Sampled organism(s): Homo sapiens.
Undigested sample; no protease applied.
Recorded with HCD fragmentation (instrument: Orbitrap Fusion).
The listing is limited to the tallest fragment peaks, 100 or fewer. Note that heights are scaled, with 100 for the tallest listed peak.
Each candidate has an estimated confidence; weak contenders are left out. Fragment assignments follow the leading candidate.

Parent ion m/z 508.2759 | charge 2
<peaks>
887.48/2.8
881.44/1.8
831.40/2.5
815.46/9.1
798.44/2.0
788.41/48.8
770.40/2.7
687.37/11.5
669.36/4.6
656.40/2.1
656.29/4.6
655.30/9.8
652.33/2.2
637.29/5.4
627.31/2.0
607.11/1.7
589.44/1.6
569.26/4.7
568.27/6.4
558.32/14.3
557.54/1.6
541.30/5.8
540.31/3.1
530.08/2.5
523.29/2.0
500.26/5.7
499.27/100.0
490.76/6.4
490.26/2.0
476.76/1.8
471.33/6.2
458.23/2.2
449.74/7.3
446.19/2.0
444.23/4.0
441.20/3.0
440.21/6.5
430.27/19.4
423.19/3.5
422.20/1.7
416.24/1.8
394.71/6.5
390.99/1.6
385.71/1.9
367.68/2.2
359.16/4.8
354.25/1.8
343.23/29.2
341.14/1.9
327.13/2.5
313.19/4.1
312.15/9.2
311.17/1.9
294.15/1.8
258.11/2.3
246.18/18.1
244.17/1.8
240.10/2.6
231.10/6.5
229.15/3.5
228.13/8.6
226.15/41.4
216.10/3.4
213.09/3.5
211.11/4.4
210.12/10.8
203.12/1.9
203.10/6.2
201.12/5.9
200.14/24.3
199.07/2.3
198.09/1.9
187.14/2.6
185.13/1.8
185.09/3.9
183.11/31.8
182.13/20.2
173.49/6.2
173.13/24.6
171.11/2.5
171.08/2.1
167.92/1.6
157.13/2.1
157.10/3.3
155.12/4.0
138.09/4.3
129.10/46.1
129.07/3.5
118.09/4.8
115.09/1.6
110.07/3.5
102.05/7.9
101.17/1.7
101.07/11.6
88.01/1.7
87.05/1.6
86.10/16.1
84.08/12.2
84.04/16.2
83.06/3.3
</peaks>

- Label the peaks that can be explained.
  118.09 is y1, 246.18 is y2, 343.23 is y3, 430.27 is y4, 558.32 is y5, 687.37 is y6, 788.41 is y7, 394.71 is y7++, 887.48 is y8, 228.13 is b2, 458.23 is b4, 449.74 is b8++, 229.15 is y2-NH3, 540.31 is y5-H2O, 541.30 is y5-NH3, 669.36 is y6-H2O, 770.40 is y7-H2O, 385.71 is y7-H2O++, 210.12 is b2-H2O, 211.11 is b2-NH3, 311.17 is b3-H2O, 312.15 is b3-NH3, 440.21 is b4-H2O, 441.20 is b4-NH3, 568.27 is b5-H2O, 569.26 is b5-NH3, 655.30 is b6-H2O, 656.29 is b6-NH3, 881.44 is b8-NH3, 101.07 is a1, 200.14 is a2, 499.27 is precursor-H2O++, 157.10 is int SP-CO, 173.13 is int VT-CO, 183.11 is int VT-H2O, 185.09 is int SP, 198.09 is int QS-H2O, 201.12 is int VT, 203.10 is int TE-CO, 213.09 is int TE-H2O, 216.10 is int QS, 226.15 is int PK, 231.10 is int TE, 240.10 is int EQ-H2O, 258.11 is int EQ, 313.19 is int SPK, 341.14 is int TEQ-H2O, 359.16 is int TEQ, 446.19 is int TEQS, 84.04 is imm E-H2O, 84.08 is imm K-NH3, 102.05 is imm E

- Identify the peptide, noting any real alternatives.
  1) QVTEQSPKV (secure)

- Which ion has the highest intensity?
  m/z 499.27 is identified as precursor-H2O++, representing the whole peptide after loss of water.

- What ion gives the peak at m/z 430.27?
  At m/z 430.27 the ion is y4, which denotes the last 4 residues (SPKV), charge 1+.